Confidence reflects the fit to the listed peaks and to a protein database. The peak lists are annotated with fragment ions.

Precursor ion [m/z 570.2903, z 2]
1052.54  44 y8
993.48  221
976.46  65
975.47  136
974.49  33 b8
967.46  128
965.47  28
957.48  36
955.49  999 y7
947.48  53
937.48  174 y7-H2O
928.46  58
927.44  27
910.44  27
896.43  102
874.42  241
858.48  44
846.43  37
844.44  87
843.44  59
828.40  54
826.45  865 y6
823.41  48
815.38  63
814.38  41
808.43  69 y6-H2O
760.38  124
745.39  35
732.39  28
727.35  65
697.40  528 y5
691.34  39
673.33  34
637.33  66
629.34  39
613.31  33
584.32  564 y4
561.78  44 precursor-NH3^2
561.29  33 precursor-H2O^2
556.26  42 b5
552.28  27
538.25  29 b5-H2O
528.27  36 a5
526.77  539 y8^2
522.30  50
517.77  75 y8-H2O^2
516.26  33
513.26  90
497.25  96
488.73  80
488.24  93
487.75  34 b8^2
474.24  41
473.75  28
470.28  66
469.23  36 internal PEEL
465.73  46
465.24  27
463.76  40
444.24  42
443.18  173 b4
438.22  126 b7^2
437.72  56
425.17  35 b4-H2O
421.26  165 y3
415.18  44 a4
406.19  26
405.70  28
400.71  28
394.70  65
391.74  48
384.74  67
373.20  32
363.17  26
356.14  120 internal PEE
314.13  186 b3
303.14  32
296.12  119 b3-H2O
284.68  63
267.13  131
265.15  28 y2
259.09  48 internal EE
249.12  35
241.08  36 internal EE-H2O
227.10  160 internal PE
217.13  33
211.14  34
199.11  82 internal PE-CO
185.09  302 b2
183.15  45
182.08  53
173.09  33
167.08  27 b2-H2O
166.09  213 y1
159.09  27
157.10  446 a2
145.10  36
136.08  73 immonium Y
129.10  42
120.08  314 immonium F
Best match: SPEELYRVF, 99%
Mods: none | Mass error: +0.2 ppm | Matched intensity: 65% | Bond coverage: 8 of 8 | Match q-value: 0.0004 | Protein match: Activator of 90 kDa heat shock protein ATPase homolog 1 (AHSA1, O95433) | Observed mass: 1138.566 Da

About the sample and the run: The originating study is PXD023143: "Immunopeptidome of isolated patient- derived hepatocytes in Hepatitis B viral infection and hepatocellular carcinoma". In terms of species, the sample is from Homo sapiens. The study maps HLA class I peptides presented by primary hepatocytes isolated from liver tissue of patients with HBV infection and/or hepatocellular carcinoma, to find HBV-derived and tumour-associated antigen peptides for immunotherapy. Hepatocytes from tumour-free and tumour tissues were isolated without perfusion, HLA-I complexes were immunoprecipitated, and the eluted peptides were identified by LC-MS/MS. Experimental condition: extract: HLA-I bound peptides (immunoprecipitation). No protease was used to prepare these peptides. The spectra come from Orbitrap Fusion Lumos, and fragmentation was by HCD.